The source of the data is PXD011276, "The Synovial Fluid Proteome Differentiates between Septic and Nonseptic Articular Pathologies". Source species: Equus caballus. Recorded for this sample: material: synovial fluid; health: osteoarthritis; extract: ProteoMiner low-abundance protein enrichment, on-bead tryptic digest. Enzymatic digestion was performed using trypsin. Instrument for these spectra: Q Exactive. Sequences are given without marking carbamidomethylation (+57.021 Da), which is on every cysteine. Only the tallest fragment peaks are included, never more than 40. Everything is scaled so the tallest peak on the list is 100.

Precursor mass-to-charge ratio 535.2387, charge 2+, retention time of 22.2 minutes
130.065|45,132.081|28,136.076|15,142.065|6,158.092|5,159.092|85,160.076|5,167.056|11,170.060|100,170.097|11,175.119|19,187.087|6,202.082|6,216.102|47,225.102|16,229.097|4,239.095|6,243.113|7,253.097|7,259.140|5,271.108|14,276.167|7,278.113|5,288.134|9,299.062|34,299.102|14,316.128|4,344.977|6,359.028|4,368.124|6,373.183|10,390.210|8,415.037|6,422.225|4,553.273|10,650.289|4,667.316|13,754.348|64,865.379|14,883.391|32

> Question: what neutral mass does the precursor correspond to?
1068.463 Da, i.e. (m/z − 1.00728) × 2.

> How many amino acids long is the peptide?
Peptide length = 8 residues.

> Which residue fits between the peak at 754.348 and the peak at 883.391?
The gap is 129.043, which matches glutamate (E), residue mass 129.043.

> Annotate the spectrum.
136.076 = Y immonium | 158.092 = y1-NH3+ | 159.092 = W immonium | 175.119 = y1+ | 202.082 = int SN | 259.140 = y2-NH3+ | 276.167 = y2+ | 278.113 = int NY | 288.134 = a2+ | 316.128 = b2+ | 373.183 = y3-NH3+ | 390.210 = y3+ | 553.273 = y4+ | 650.289 = y5-NH3+ | 667.316 = y5+ | 754.348 = y6+ | 865.379 = y7-H2O+ | 883.391 = y7+

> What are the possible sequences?
  WESNYNTR (confidence 99%)

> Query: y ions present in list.
y1, y2, y3, y4, y5, y6 and y7.

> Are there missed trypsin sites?
No site was missed.

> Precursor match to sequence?
A theoretical m/z of 535.2385 puts the error at +0.4 ppm.